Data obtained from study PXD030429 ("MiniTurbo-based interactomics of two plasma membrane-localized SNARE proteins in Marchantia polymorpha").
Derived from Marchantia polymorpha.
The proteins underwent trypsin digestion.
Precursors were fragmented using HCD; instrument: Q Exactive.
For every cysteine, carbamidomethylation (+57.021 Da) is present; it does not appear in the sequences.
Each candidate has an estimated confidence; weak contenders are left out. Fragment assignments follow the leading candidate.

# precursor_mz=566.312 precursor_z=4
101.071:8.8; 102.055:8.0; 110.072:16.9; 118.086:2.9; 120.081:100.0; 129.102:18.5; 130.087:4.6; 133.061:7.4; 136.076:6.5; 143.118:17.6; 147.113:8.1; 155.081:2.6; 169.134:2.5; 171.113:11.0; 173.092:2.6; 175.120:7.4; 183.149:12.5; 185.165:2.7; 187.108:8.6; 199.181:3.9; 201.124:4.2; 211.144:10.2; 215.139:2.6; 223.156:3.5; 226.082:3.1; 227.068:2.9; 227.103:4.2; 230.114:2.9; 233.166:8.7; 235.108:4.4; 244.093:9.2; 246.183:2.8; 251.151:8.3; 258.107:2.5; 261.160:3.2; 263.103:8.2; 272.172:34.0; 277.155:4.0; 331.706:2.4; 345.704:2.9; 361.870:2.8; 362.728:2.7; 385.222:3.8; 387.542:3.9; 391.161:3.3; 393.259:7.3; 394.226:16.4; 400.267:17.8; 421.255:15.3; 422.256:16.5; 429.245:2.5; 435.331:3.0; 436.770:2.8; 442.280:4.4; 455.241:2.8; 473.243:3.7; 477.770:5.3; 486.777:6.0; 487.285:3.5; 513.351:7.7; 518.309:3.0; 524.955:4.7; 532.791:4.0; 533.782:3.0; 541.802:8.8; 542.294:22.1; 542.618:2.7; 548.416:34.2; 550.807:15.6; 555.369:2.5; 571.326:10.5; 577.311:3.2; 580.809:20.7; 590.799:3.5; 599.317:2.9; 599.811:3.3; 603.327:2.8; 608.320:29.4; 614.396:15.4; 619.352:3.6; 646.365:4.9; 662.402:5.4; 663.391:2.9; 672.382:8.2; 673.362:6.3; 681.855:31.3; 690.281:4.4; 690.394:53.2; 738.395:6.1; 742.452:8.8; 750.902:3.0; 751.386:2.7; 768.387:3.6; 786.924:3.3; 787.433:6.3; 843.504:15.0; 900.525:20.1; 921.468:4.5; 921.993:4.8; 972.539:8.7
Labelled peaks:
* 101.071 = imm Q
* 102.055 = imm E
* 110.072 = imm H
* 120.081 = imm F
* 143.118 = a2
* 155.081 = int TA-H2O
* 171.113 = b2
* 173.092 = int TA
* 175.120 = y1
* 183.149 = int PL-CO
* 211.144 = int PL
* 215.139 = int TL
* 223.156 = int LH-CO
* 230.114 = int TQ
* 233.166 = int LF-CO
* 235.108 = int FD-CO
* 244.093 = int DQ
* 251.151 = int LH
* 258.107 = int QE
* 261.160 = int LF
* 263.103 = int FD
* 272.172 = y2
* 345.704 = b7++
* 362.728 = y6-H2O++
* 385.222 = b8-H2O++
* 391.161 = int FDQ
* 393.259 = a4
* 394.226 = b8++
* 400.267 = y3
* 421.255 = b4
* 422.256 = y7++
* 473.243 = int PLFD
* 477.770 = y8-H2O++
* 486.777 = y8++
* 513.351 = y4
* 518.309 = b5
* 524.955 = y13+++
* 541.802 = y9-H2O++
* 542.294 = y9-NH3++
* 550.807 = y9++
* 599.317 = y10-H2O++
* 599.811 = y10-NH3++
* 608.320 = y10++
* 614.396 = y5
* 619.352 = b6
* 662.402 = a7
* 672.382 = b7-H2O
* 681.855 = y11++
* 690.394 = b7
* 738.395 = y12++
* 742.452 = y6
* 786.924 = y13++
* 843.504 = y7
* 900.525 = b9
* 972.539 = y8
Best hit: AVLHPTAPLFDQETQTLKPR
Estimated confidence: 99%
Theoretical neutral mass: 2261.2168 Da | Bond coverage: 17 of 19 | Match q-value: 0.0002 | Protein match: Mitochondrial Rho GTPase (AXG93_4530s1130, A0A176VVL6) | Protein positions: 167-186 | Protein's organism: Marchantia polymorpha | Observed mass: 2261.219 Da | Residues whose order the peaks leave open: A1-V2, L3-H4